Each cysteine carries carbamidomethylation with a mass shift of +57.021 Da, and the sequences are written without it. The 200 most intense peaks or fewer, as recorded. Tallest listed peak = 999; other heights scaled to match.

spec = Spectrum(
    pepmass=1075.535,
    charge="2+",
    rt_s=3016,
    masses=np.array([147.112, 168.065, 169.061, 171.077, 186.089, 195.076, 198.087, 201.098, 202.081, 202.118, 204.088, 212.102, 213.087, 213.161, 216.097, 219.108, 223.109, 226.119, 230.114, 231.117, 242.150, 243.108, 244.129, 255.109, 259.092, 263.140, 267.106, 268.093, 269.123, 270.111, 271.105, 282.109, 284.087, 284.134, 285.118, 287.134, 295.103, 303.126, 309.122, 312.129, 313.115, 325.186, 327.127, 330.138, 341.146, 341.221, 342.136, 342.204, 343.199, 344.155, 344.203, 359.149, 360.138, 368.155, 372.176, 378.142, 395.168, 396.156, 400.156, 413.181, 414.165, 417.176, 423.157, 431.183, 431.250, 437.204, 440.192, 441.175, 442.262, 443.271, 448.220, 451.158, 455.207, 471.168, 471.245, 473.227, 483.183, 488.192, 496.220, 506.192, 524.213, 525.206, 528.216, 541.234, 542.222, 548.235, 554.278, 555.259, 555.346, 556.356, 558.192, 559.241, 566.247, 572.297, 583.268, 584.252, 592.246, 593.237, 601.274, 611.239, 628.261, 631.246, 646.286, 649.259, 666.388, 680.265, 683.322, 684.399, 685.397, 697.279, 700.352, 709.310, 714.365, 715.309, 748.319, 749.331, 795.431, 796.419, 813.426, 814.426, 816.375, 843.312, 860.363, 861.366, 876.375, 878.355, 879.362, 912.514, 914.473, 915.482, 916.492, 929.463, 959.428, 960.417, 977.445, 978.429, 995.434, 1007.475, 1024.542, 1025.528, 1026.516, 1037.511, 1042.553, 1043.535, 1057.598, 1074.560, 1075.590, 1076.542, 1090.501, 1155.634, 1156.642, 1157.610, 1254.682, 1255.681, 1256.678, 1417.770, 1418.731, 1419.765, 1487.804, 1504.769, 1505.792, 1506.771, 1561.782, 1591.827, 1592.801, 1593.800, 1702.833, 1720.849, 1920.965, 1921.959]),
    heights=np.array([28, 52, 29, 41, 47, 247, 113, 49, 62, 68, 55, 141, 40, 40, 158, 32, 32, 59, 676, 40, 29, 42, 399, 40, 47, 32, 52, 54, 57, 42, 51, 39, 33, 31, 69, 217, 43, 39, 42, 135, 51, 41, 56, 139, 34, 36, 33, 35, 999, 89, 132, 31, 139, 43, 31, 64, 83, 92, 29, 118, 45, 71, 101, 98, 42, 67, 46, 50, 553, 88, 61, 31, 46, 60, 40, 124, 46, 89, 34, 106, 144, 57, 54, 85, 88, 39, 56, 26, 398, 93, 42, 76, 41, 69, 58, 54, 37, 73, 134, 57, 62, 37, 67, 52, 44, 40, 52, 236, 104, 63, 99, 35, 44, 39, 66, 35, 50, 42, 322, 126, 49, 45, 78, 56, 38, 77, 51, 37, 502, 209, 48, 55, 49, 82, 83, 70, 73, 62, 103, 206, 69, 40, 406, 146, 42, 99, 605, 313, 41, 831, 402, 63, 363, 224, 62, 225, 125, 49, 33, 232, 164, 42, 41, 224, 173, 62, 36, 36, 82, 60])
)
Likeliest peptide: TQGGSQSSYVLQTEELVVN[Ammonia-loss]K
Assignment confidence: 0.75
Alternatives: other - 0.25
Peaks accounted for:
y3: 343.199
y10: 1155.634
b2: 230.114
y4: 442.262
y8: 914.473
y9: 1042.553
y10 isotope: 1156.642
y2: 244.129
y5: 555.346
y11: 1254.682
y7: 813.426
y6: 684.399
y13: 1504.769
y12: 1417.770
y11 isotope: 1255.681
y14: 1591.827
b3: 287.134
y8 isotope: 915.482
y9-NH3: 1025.528
internal SQ: 216.097
b2-H2O: 212.102
internal QGGS: 330.138
internal TEE: 360.138
y3 isotope: 344.203
y7 isotope: 814.426
b5-H2O: 413.181
internal SQ-H2O: 198.087
y6 isotope: 685.397
y9-H2O: 1024.542
b5: 431.183
b4: 344.155
b6-NH3: 542.222
b6-H2O: 541.234
b10-H2O: 977.445
y18: 1920.965
b9-H2O: 878.355
b6: 559.241
b10: 995.434
b10-NH3: 978.429
a2: 202.118
b7: 646.286
internal SSYV: 437.204
internal GGS: 202.081
b7-H2O: 628.261
y11 2nd isotope: 1256.678
y18 isotope: 1921.959
y2-H2O: 226.119
b3-H2O: 269.123
b4-NH3: 327.127
b9-H2O isotope: 879.362
y7-H2O: 795.431
y8 2nd isotope: 916.492
internal EE: 259.092
b5-NH3: 414.165
y6-H2O: 666.388
y14^2+: 796.419
internal QGG: 243.108
b3-NH3: 270.111
b11-H2O: 1090.501
y3-H2O: 325.186
b2 isotope: 231.117
b2-NH3: 213.087
internal VL: 213.161
internal EELV: 471.245
b8-H2O: 715.309
y15-NH3: 1702.833
internal ELV: 342.204
internal YV: 263.140
internal EEL: 372.176
internal LQ: 242.150
y1: 147.112

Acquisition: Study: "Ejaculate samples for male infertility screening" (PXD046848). Derived from Homo sapiens. Sample conditions: material: seminal plasma; clinical group: healthy normozoospermic fertile. Protease used: trypsin. The instrument was Q Exactive HF.